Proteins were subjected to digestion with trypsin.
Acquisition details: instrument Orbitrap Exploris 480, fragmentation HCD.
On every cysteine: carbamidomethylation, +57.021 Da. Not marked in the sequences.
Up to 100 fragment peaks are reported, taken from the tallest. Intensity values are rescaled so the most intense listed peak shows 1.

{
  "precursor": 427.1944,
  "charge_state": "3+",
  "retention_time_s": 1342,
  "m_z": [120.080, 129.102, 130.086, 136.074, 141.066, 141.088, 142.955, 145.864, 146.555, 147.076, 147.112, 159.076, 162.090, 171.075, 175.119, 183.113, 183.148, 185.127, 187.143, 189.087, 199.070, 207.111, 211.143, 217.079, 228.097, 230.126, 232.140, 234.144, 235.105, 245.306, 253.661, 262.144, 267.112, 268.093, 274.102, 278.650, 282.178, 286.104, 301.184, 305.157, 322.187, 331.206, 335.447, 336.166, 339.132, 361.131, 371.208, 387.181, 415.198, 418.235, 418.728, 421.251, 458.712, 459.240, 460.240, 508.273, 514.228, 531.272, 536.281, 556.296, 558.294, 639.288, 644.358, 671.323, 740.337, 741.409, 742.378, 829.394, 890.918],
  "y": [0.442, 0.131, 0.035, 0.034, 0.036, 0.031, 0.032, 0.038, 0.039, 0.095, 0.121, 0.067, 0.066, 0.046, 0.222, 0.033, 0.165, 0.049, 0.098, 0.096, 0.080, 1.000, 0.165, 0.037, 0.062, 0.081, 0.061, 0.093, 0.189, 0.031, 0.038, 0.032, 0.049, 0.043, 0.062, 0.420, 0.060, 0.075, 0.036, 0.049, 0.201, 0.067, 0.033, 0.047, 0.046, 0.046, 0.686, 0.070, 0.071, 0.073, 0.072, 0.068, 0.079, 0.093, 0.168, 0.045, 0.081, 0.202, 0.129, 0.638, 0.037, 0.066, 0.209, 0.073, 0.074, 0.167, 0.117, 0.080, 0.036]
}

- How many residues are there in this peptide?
  Residues: 11.

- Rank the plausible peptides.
  SFESSADPHFR
Probability: 99%

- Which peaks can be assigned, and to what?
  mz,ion
120.08,F immonium
141.07,int. SA-H2O
159.08,int. SA
175.12,y_1
189.09,int. ES-CO
199.07,int. ES-H2O
207.11,a_2
217.08,int. ES
230.13,y_3^2
235.11,b_2
274.10,int. SAD
278.65,y_4^2
305.16,y_2-NH3
322.19,y_2
336.17,y_5^2
361.13,int. SSAD
415.20,y_7^2
458.71,y_8^2
459.24,y_3
514.23,y_9-H2O^2
556.30,y_4
671.32,y_5
829.39,y_7

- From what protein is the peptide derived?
  RanBD1 domain-containing protein (glel-1, Q9XW62), residues 575 to 585.